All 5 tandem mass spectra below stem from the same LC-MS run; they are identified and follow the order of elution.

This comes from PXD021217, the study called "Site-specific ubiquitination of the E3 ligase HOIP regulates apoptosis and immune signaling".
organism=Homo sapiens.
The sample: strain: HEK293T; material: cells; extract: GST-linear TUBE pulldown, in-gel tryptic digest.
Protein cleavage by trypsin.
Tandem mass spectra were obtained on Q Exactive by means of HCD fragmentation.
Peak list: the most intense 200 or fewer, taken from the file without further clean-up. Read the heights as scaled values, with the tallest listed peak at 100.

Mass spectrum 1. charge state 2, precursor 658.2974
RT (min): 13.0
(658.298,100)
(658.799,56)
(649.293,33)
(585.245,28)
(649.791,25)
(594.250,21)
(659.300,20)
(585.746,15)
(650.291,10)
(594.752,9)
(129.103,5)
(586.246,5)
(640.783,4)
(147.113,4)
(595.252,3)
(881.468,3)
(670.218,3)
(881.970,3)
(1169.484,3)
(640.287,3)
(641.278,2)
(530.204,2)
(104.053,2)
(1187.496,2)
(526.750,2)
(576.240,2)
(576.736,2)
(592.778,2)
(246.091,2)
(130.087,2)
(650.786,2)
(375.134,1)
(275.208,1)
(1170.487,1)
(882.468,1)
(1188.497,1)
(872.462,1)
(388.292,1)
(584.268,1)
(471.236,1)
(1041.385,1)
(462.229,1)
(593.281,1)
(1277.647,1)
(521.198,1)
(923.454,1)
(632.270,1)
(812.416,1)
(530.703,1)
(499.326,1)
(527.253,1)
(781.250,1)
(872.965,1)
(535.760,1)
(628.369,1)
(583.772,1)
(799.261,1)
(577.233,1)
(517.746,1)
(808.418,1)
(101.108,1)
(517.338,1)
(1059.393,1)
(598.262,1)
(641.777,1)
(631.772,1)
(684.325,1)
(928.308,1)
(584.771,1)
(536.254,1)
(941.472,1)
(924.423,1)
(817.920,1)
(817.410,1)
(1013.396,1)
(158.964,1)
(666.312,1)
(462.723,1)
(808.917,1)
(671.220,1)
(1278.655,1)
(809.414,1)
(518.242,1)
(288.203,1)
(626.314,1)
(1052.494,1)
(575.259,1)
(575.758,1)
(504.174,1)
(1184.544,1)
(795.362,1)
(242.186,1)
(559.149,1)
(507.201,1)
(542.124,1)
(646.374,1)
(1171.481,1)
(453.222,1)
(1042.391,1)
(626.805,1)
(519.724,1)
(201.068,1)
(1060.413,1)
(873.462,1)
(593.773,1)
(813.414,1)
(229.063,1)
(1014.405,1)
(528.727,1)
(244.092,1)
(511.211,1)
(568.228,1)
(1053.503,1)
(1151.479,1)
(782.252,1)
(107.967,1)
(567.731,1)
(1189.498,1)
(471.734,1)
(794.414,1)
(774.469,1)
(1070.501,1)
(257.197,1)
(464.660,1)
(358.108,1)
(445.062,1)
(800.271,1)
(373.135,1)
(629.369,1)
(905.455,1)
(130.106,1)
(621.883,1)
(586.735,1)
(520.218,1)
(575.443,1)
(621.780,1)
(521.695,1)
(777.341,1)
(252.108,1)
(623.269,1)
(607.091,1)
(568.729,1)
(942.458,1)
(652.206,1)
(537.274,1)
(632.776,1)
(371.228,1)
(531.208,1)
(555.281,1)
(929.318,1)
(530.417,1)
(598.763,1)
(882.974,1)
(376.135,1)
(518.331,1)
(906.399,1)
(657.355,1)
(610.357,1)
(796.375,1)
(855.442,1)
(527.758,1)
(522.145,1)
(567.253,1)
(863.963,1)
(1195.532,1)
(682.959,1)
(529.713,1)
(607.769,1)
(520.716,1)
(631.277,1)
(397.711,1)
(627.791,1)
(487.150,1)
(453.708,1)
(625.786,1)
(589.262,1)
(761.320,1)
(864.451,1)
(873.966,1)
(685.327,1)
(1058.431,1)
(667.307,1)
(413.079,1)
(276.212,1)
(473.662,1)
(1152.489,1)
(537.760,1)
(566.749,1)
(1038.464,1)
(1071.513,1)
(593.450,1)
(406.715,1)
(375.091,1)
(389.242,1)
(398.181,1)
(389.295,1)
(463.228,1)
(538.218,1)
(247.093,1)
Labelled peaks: 147.113 y1 +K | 275.208 y2 +K | 388.292 y3 +L | 517.338 y4 +E | 646.374 y5 +E | 774.469 y6 +K | 471.236 y7^2 +E(+37.95) | 1070.501 y8 +E | 535.760 y8^2 | 1184.544 y9 +N | 592.778 y9^2 | 246.091 b2 +MN | 375.134 b3 +E | 542.124 b4 +E(+37.95) | 670.218 b5 +K | 799.261 b6 +E | 928.308 b7 +E | 464.660 b7^2 | 1041.385 b8 +L | 521.198 b8^2 | 1169.484 b9 +K | 585.245 b9^2 | 129.103 y1-H2O | 130.087 y1-NH3 | 257.197 y2-H2O | 499.326 y4-H2O | 628.369 y5-H2O | 923.454 y7-H2O | 462.229 y7-H2O^2 | 462.723 y7-NH3^2 | 1052.494 y8-H2O | 526.750 y8-H2O^2 | 583.772 y9-H2O^2 | 584.268 y9-NH3^2 | 229.063 b2-NH3 | 358.108 b3-NH3 | 652.206 b5-H2O | 781.250 b6-H2O | 1151.479 b9-H2O | 576.240 b9-H2O^2 | 1013.396 a8 | 649.293 parent-H2O^2 | 658.298 parent^2 | 242.186 LK internal | 244.092 NE internal | 371.228 ELK internal | 101.108 immonium K | 104.053 immonium M | 130.106 y1-H2O isotope | 247.093 b2 isotope | 276.212 y2 isotope | 376.135 b3 isotope | 389.295 y3 isotope | 463.228 y7-NH3^2 isotope | 471.734 y7^2 isotope | 521.695 b8^2 isotope | 527.253 y8-H2O^2 isotope | 527.758 y8-H2O^2 2nd isotope | 584.771 y9-NH3^2 isotope | 585.746 b9^2 isotope | 586.246 b9^2 2nd isotope | 593.281 y9^2 isotope | 629.369 y5-H2O isotope | 649.791 parent-H2O^2 isotope | 650.291 parent-H2O^2 2nd isotope | 650.786 parent-H2O^2 3rd isotope | 658.799 parent^2 isotope | 659.300 parent^2 2nd isotope | 671.220 b5 isotope | 782.252 b6-H2O isotope | 800.271 b6 isotope | 929.318 b7 isotope | 1014.405 a8 isotope | 1042.391 b8 isotope | 1053.503 y8-H2O isotope | 1071.513 y8 isotope | 1152.489 b9-H2O isotope | 1170.487 b9 isotope | 1171.481 b9 2nd isotope
Ranking:
* MNEEKEELKK plus a calcium ion in place of two protons (+37.947 Da), site not determined (very likely)
Protein match: TNFAIP3-interacting protein 1 (TNIP1, Q15025)
Species: Homo sapiens
Precursor neutral mass: 1314.580 Da

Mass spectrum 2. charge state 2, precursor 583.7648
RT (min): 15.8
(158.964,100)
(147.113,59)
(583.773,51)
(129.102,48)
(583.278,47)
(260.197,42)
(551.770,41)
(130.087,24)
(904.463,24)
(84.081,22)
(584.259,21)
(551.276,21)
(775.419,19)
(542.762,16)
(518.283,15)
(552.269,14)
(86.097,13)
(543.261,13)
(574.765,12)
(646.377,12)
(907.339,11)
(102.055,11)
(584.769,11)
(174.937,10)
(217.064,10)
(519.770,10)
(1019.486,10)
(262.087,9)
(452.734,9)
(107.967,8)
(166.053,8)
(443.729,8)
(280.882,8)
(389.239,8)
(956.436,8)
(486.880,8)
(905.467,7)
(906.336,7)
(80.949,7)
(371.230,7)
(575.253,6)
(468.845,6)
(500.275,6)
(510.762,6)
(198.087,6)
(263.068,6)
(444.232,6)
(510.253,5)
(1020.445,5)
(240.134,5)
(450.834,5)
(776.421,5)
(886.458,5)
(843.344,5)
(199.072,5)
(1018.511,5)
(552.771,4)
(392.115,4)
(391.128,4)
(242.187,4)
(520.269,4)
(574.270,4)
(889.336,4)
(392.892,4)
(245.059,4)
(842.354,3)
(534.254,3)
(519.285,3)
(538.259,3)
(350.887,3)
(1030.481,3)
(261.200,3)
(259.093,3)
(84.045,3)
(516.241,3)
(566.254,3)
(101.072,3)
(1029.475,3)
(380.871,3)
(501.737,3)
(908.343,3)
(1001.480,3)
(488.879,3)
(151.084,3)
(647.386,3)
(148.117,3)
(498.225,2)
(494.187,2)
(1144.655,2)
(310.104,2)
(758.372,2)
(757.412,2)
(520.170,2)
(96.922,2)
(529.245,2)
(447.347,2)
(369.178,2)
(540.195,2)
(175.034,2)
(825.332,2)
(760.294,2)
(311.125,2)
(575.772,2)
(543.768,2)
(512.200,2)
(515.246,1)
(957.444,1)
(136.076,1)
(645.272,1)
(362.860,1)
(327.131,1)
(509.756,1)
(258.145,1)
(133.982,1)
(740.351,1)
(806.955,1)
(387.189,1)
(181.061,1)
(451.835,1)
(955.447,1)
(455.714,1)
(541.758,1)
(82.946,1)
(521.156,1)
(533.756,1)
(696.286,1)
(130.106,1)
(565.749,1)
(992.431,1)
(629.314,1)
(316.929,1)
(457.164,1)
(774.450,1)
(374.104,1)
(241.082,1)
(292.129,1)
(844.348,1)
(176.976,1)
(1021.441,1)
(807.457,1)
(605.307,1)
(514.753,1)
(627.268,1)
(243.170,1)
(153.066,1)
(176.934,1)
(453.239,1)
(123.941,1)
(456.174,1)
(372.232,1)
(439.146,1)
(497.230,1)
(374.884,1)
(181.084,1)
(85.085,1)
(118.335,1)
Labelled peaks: 147.113 y1 +K | 260.197 y2 +L | 389.239 y3 +E | 518.283 y4 +E | 646.377 y5 +K | 775.419 y6 +E | 904.463 y7 +E | 452.734 y7^2 | 1019.486 y8 +N(+0.98) | 510.253 y8^2 | 263.068 b2 +M(+15.99)N(+0.98) | 392.115 b3 +E | 521.156 b4 +E | 907.339 b7 +KEE | 129.102 y1-H2O | 130.087 y1-NH3 | 242.187 y2-H2O | 243.170 y2-NH3 | 371.230 y3-H2O | 500.275 y4-H2O | 757.412 y6-H2O | 886.458 y7-H2O | 443.729 y7-H2O^2 | 1001.480 y8-H2O | 501.737 y8-NH3^2 | 199.072 b2-CH4SO | 245.059 b2-H2O | 374.104 b3-H2O | 551.770 parent-CH4SO^2 | 574.765 parent-H2O^2 | 575.253 parent-NH3^2 | 369.178 EEK-H2O internal | 387.189 EEK internal | 84.045 immonium E-H2O | 84.081 immonium K-NH3 | 86.097 immonium L/I | 102.055 immonium E | 85.085 immonium K-NH3 isotope | 130.106 y1-H2O isotope | 148.117 y1 isotope | 261.200 y2 isotope | 372.232 y3-H2O isotope | 444.232 y7-H2O^2 isotope | 453.239 y7^2 isotope | 519.285 y4 isotope | 552.269 parent-CH4SO^2 isotope | 552.771 parent-CH4SO^2 2nd isotope | 647.386 y5 isotope | 776.421 y6 isotope | 905.467 y7 isotope | 908.343 b7 isotope
Ranking:
* M(+15.99)N(+0.98)EEKEELK (near certain)
Calculated mass: 1165.5173 Da
Precursor mass error: -1.9 ppm
Explained intensity: 48%
Protein match: TNFAIP3-interacting protein 1 (TNIP1, Q15025)
Species: Homo sapiens
Precursor neutral mass: 1165.515 Da
Residues whose order the peaks leave open: none

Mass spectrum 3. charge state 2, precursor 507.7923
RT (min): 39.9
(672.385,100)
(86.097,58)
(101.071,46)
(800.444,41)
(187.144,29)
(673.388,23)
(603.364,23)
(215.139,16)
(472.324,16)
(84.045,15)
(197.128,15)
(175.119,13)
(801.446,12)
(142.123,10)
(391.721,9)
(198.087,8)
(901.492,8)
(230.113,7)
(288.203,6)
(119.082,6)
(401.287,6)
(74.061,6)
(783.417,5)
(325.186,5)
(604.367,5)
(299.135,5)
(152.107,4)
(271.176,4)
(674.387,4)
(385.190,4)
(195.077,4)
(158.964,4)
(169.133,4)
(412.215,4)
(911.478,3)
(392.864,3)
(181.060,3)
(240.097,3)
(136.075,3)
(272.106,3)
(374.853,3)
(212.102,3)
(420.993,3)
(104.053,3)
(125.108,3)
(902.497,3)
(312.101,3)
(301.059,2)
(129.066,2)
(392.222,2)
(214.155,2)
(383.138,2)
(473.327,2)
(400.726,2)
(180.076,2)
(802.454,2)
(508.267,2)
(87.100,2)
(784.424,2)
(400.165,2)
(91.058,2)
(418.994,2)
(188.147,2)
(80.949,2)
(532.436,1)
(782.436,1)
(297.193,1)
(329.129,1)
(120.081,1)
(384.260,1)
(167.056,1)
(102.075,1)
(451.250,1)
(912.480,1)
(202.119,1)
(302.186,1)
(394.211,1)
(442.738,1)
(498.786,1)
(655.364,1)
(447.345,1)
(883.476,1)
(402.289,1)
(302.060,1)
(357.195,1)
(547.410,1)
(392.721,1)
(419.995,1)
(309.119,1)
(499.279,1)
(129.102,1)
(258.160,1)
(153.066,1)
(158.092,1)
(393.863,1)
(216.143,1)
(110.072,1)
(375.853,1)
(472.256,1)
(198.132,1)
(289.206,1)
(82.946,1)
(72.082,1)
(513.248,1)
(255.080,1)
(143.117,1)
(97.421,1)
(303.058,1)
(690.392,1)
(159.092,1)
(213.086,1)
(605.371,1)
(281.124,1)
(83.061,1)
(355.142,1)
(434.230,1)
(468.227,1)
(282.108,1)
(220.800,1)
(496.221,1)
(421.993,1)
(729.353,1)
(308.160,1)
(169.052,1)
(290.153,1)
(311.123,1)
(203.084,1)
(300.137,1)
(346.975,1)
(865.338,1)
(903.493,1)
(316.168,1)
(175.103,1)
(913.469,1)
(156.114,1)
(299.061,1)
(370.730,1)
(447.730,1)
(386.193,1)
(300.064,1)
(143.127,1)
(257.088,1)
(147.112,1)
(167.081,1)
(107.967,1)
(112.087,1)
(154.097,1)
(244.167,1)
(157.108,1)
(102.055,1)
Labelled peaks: 175.119 y1 +R | 288.203 y2 +I | 401.287 y3 +I | 472.324 y4 +A | 603.364 y5 +M | 302.186 y5^2 | 672.385 y6 +S(-18.01) | 800.444 y7 +Q | 400.726 y7^2 | 901.492 y8 +T | 451.250 y8^2 | 215.139 b2 +LT | 412.215 b4 +QS(-18.01) | 157.108 y1-H2O | 158.092 y1-NH3 | 271.176 y2-NH3 | 384.260 y3-NH3 | 655.364 y6-NH3 | 782.436 y7-H2O | 783.417 y7-NH3 | 391.721 y7-H2O^2 | 883.476 y8-H2O | 442.738 y8-NH3^2 | 197.128 b2-H2O | 325.186 b3-H2O | 394.211 b4-H2O | 187.144 a2 | 498.786 parent-H2O^2 | 499.279 parent-NH3^2 | 180.076 QS(-18.01)-H2O internal | 198.087 QS(-18.01) internal | 202.119 TQ-CO internal | 203.084 MA internal | 212.102 TQ-H2O internal | 230.113 TQ internal | 272.106 S(-18.01)MA internal | 281.124 TQS(-18.01)-H2O internal | 299.135 TQS(-18.01) internal | 316.168 MAI internal | 329.129 QS(-18.01)M internal | 385.190 S(-18.01)MAI internal | 400.165 QS(-18.01)MA internal | 74.061 immonium T | 84.045 immonium Q-NH3 | 86.097 immonium L/I | 101.071 immonium Q | 104.053 immonium M | 112.087 immonium R-NH3 | 87.100 immonium L/I isotope | 102.075 immonium Q isotope | 188.147 a2 isotope | 198.132 b2-H2O isotope | 216.143 b2 isotope | 289.206 y2 isotope | 300.137 TQS(-18.01) internal isotope | 386.193 S(-18.01)MAI internal isotope | 392.222 y7-H2O^2 isotope | 392.721 y7-H2O^2 2nd isotope | 402.289 y3 isotope | 473.327 y4 isotope | 604.367 y5 isotope | 605.371 y5 2nd isotope | 673.388 y6 isotope | 674.387 y6 2nd isotope | 784.424 y7-NH3 isotope | 801.446 y7 isotope | 802.454 y7 2nd isotope | 902.497 y8 isotope | 903.493 y8 2nd isotope
Ranking:
* LTQS(-18.01)MAIIR (very likely)
Calculated mass: 1013.5692 Da
Precursor mass error: +0.8 ppm
Explained intensity: 83%
Protein match: Glutathione S-transferase class-mu 26 kDa isozyme (P08515)
Species: Schistosoma japonicum
Precursor neutral mass: 1013.570 Da
Residues whose order the peaks leave open: none

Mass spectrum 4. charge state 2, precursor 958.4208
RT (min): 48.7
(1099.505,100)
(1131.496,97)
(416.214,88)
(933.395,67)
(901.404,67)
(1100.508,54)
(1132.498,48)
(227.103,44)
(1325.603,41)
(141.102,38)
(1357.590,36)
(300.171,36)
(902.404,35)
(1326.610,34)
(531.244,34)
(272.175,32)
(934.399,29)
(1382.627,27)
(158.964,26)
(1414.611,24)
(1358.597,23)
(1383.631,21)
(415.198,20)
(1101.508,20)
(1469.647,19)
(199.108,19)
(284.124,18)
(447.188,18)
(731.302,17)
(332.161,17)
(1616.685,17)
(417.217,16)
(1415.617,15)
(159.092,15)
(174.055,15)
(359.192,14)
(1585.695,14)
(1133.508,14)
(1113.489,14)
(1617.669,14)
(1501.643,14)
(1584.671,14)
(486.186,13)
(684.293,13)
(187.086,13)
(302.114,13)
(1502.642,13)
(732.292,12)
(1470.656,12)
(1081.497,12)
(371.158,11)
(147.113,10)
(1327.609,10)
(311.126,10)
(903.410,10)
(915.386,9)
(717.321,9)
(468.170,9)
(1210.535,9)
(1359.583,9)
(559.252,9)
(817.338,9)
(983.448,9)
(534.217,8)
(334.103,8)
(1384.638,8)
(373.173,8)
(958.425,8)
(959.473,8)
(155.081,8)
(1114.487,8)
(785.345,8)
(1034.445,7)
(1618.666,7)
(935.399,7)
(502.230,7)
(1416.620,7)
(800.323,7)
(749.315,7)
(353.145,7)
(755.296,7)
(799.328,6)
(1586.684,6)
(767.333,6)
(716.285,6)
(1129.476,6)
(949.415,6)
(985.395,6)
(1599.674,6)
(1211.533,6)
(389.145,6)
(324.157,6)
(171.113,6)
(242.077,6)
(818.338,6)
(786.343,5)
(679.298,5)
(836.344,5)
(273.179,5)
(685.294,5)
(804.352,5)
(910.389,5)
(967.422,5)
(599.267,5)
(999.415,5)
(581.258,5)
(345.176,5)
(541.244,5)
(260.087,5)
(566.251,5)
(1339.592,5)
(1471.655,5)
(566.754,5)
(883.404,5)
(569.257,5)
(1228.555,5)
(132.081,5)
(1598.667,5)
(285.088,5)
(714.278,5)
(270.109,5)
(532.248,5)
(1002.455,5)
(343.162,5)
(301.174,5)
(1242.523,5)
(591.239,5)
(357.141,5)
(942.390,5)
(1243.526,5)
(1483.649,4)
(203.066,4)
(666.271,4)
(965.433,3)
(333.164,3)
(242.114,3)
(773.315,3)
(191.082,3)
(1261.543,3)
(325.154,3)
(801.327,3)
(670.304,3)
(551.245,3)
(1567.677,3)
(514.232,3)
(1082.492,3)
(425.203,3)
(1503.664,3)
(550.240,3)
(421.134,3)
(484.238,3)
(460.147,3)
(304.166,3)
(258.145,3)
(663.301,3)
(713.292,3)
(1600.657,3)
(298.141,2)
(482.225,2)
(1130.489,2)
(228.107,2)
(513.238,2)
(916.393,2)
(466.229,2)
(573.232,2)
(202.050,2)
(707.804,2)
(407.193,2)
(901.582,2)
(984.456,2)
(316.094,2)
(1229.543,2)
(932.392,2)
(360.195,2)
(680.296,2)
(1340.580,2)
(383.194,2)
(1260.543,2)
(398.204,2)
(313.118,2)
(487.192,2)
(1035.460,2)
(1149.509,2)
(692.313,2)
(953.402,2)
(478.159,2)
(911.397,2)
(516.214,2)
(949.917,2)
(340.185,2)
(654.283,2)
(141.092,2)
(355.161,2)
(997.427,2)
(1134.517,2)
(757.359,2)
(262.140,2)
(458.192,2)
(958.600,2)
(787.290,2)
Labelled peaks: 147.113 y1 +K | 262.140 y2 +D | 359.192 y3 +P | 416.214 y4 +G | 531.244 y5 +D | 749.315 y6 +W(+31.99) | 836.344 y7 +S | 933.395 y8 +P | 1034.445 y9 +T | 1131.496 y10 +P | 566.251 y10^2 | 1260.543 y11 +E | 1357.590 y12 +P | 679.298 y12^2 | 1414.611 y13 +G | 707.804 y13^2 | 1501.643 y14 +S | 1616.685 y15 +D | 300.171 b2 +LW | 415.198 b3 +D | 502.230 b4 +S | 559.252 b5 +G | 785.345 b7 +PE | 983.448 b9 +PT | 398.204 y4-H2O | 731.302 y6-H2O | 915.386 y8-H2O | 458.192 y8-H2O^2 | 1113.489 y10-H2O | 1242.523 y11-H2O | 1339.592 y12-H2O | 1598.667 y15-H2O | 800.323 y15-NH3^2 | 541.244 b5-H2O | 767.333 b7-H2O | 965.433 b9-H2O | 272.175 a2 | 949.415 parent-H2O^2 | 958.425 parent^2 | 155.081 GP internal | 171.113 PT-CO internal | 199.108 PT internal | 203.066 DS internal | 227.103 PE internal | 242.077 DSG-H2O internal | 242.114 SGP internal | 260.087 DSG internal | 270.109 DGP internal | 284.124 GPE internal | 302.114 WD internal | 324.157 PEP internal | 334.103 W(+31.99)D internal | 357.141 DSGP internal | 371.158 SGPE internal | 383.194 PTPS internal | 389.145 WDS internal | 421.134 SW(+31.99)D internal | 425.203 PEPT internal | 478.159 SW(+31.99)DG internal | 716.285 PTPSW(+31.99)D internal | 159.092 immonium W | 228.107 PE internal isotope | 273.179 a2 isotope | 301.174 b2 isotope | 360.195 y3 isotope | 417.217 y4 isotope | 532.248 y5 isotope | 566.754 y10^2 isotope | 786.343 b7 isotope | 916.393 y8-H2O isotope | 934.399 y8 isotope | 935.399 y8 2nd isotope | 949.917 parent-H2O^2 isotope | 984.456 b9 isotope | 1114.487 y10-H2O isotope | 1132.498 y10 isotope | 1133.508 y10 2nd isotope | 1134.517 y10 3rd isotope | 1243.526 y11-H2O isotope | 1261.543 y11 isotope | 1358.597 y12 isotope | 1415.617 y13 isotope | 1416.620 y13 2nd isotope | 1502.642 y14 isotope | 1599.674 y15-H2O isotope
Ranking:
* LWDSGPEPTPSW(+31.99)DGPDK (very likely)
Calculated mass: 1914.8272 Da
Precursor mass error: -0.1 ppm
Explained intensity: 51%
Protein match: E3 ubiquitin-protein ligase RNF31 (RNF31, Q96EP0)
Species: Homo sapiens
Precursor neutral mass: 1914.827 Da
Residues whose order the peaks leave open: L1-W2

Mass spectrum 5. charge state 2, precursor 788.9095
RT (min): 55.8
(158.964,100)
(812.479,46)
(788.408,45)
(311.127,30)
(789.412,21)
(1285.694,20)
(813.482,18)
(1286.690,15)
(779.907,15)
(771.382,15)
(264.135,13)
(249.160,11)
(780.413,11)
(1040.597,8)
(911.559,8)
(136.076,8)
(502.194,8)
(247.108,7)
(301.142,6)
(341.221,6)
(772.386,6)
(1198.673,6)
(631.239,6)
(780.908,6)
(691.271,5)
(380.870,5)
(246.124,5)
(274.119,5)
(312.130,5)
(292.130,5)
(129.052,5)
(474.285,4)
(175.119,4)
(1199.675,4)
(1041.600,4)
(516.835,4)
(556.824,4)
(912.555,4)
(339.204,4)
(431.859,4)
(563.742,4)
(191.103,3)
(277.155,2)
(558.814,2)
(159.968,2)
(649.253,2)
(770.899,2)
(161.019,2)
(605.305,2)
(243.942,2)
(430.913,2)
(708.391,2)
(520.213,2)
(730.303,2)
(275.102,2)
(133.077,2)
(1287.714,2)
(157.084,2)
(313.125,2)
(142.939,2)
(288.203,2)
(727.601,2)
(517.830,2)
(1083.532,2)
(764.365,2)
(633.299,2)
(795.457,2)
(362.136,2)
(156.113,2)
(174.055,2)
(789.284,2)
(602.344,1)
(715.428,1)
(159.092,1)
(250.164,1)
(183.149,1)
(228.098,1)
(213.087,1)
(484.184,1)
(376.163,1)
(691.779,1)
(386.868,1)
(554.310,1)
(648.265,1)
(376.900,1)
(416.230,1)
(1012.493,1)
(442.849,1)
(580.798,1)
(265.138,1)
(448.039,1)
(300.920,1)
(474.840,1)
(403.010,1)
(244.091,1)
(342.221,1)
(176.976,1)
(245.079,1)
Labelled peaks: 175.119 y1 +R | 288.203 y2 +L | 474.285 y3 +W | 602.344 y4 +Q | 715.428 y5 +L | 812.479 y6 +P | 911.559 y7 +V | 1040.597 y8 +E | 1198.673 y10 +GT | 1285.694 y11 +S | 292.130 b2 +QY | 795.457 y6-NH3 | 274.119 b2-H2O | 275.102 b2-NH3 | 362.136 b3-NH3 | 520.213 b5-NH3 | 648.265 b6-H2O | 649.253 b6-NH3 | 264.135 a2 | 779.907 parent-H2O^2 | 339.204 PLQ internal | 136.076 immonium Y | 159.092 immonium W | 265.138 a2 isotope | 780.413 parent-H2O^2 isotope | 780.908 parent-H2O^2 2nd isotope | 813.482 y6 isotope | 912.555 y7 isotope | 1041.600 y8 isotope | 1199.675 y10 isotope | 1286.690 y11 isotope
Ranking:
* QYSGTEVPLQWLR (near certain)
Calculated mass: 1575.8045 Da
Precursor mass error: -0.1 ppm
Explained intensity: 38%
Protein match: E3 ubiquitin-protein ligase RNF31 (RNF31, Q96EP0)
Species: Homo sapiens
Precursor neutral mass: 1575.804 Da
Residues whose order the peaks leave open: Q1-Y2, G4-T5